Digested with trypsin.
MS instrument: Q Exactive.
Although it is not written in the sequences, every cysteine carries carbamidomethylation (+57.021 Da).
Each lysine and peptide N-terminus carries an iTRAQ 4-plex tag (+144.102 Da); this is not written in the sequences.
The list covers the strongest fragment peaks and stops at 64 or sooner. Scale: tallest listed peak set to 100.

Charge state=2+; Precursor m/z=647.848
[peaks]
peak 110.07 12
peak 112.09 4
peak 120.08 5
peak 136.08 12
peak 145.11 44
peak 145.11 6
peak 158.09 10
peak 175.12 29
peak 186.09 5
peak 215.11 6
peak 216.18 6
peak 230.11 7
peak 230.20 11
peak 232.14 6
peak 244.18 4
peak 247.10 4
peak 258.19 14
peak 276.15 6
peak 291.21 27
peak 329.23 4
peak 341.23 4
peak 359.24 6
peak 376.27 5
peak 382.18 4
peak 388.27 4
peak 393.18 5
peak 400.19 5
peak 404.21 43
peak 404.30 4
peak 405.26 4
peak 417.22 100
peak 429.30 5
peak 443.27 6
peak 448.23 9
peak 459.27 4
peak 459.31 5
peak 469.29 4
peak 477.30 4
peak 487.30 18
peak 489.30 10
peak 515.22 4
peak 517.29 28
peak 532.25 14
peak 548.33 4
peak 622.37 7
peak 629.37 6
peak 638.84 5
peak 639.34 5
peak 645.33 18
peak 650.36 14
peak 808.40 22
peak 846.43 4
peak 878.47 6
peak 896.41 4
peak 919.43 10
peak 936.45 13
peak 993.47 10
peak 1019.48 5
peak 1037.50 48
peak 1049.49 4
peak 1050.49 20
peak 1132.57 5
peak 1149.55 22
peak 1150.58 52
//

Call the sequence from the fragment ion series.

Precursor m/z 647.848 at 2+ works out to 1293.681 Da neutral mass.

Stepping through the y ions from the C-terminus, beginning from water plus a proton (19.018):
y1 175.12: +156.10 = R
y2 232.14: +57.02 = G
y4 417.22: +185.08 = a gap that fits A + N, or G + Q (order open)
y5 532.25: +115.03 = D
y6 645.33: +113.08 = L/I
y7 808.40: +163.07 = Y
y8 936.45: +128.05 = Q
y9 1037.50: +101.05 = T
Delta (MH+ - last y): 257.19 = L/I with the terminal +144.10

Starting from a proton (1.007), the b series reads from the N-terminus:
b1 258.19: +257.18 = L/I with the terminal +144.10
b2 359.24: +101.05 = T
b3 487.30: +128.06 = Q
b4 650.36: +163.06 = Y
b6 878.47: +228.11 = a gap that fits D + L/I, or E + V, or M + P (order open)

Result: LTQYLD[gap 185.08]GR, incomplete where a mass is shown. Any L could be I.

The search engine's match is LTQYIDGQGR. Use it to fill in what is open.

- GQ: calculated 185.080, observed 185.08
Its calculated mass is 1293.680 Da, and the precursor gives 1293.681.

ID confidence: 0.99
Peak labels: immonium R-17 (112.09), immonium Y (136.08), tag ion (145.11), y1-17 (158.09), y1 (175.12), int(GQ) (186.09), y2-17 (215.11), int(TQ) (230.11), a1 (230.20), y2 (232.14), b1 (258.19), b2-18 (341.23), b2 (359.24), int(TQY) (393.18), y4-17 (400.19), y4 (417.22), a3 (459.31), b3-18 (469.29), b3 (487.30), y5-17 (515.22), y5 (532.25), a4 (622.37), precursor-18(2+) (638.84), precursor-17(2+) (639.34), y6 (645.33), b4 (650.36), y7 (808.40), b6 (878.47), y8-17 (919.43), y8 (936.45), y9-18 (1019.48), y9 (1037.50)